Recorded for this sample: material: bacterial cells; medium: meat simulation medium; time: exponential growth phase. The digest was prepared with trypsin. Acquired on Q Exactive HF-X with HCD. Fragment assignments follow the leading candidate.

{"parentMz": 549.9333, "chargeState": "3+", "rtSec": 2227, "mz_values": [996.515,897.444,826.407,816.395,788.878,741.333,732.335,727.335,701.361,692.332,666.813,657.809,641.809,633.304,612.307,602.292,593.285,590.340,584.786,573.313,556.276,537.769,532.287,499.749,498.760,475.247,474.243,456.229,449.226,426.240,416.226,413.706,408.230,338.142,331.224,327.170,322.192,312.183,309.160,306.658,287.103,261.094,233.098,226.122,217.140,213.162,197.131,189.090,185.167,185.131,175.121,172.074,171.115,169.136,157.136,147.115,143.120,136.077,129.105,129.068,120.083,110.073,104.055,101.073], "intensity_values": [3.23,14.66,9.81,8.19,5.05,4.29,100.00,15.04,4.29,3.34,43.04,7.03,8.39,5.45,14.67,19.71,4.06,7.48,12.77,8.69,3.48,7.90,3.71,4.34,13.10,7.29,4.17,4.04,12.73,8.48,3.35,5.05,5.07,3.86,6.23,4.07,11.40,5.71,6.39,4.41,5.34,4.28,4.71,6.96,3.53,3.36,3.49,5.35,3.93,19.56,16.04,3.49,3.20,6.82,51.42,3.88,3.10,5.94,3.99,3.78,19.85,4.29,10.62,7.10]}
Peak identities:
mz,ion
104.055,imm(M)
157.136,a2
175.121,y1
185.131,b2
233.098,internal-ME-CO
261.094,internal-ME
331.224,y2
416.226,y6++
537.769,y8++
593.285,y9-H2O++
602.292,y9++
657.809,y10-H2O++
666.813,y10++
732.335,y11++
788.878,y12++
Best hit: ALMEENELEEERR
Reliability: almost certain, 99%
Calculated monoisotopic mass: 1646.7570 Da
Precursor error: +12.8 ppm
Backbone bonds with an ion: 8 of 12
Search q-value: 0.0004
Precursor neutral mass: 1646.778 Da
Likely interfering peptide: VPGATFQDTNGDVAVDHYHR/4 at m/z 550.52, with b2 197.131, y2 312.183, b5 426.240, y3 475.247, b6 573.313, y4 612.307, y5 727.335, b8 816.395, y6 826.407, y7 897.444, y8 996.515